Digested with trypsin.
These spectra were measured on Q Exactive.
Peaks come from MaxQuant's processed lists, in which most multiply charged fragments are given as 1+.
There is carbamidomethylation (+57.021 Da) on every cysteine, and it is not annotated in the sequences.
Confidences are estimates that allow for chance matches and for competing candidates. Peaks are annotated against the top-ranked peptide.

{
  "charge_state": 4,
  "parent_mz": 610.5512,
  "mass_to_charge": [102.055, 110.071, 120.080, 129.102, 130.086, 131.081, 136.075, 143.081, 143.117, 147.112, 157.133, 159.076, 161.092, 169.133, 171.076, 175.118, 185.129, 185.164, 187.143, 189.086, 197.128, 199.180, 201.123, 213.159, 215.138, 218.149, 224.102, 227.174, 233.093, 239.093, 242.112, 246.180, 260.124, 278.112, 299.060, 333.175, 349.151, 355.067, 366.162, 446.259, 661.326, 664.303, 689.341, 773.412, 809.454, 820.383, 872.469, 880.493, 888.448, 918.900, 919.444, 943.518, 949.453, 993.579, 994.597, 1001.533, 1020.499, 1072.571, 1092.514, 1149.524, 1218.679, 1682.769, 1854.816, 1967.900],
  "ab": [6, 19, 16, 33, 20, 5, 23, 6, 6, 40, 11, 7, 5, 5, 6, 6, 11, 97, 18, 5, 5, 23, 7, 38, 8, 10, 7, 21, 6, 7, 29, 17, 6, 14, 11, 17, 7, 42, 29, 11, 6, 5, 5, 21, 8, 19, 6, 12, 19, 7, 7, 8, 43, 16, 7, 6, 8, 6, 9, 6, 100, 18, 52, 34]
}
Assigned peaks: Imm-E at 102.055, Imm-H at 110.071, y1-H2O at 129.102, y1-NH3 at 130.086, y1 at 147.112, a2 at 185.164, b2 at 213.159, internal-AST-H2O at 242.112, internal-AST at 260.124, y3 at 333.175, y4 at 446.259, y6 at 689.341, y7 at 820.383, y17-H2O++ at 918.900, y8 at 919.444, y9 at 1020.499, y15 at 1682.769, y17 at 1854.816, y18 at 1967.900
Ranked matches:
* VLASTLGDGHTTHETVMNELGEK (confidence 0.99)
Formula: C102H167N29O38S
Theoretical neutral mass: 2438.1748 Da
Cleavages seen: 11 of 22
Precursor neutral mass: 2438.176 Da